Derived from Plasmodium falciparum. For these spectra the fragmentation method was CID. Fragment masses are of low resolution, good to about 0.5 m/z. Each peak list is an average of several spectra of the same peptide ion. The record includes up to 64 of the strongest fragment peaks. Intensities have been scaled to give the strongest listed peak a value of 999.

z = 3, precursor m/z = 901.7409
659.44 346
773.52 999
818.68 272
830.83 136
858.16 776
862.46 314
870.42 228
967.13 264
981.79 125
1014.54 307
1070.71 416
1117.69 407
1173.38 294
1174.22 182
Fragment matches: 659.44 -> y6, 773.52 -> y7, 818.68 -> y14++, 981.79 -> y17-NH3++, 1070.71 -> b18-H2O++, 1173.38 -> y20++
Interpretation: NNELSS[+79.9663]DLDKC[+57.0215]EIFNANINGISR (unlikely); alternatively NNELS[+79.9663]SDLDKC[+57.0215]EIFNANINGISR (unlikely)
The doubt is over which residue is modified.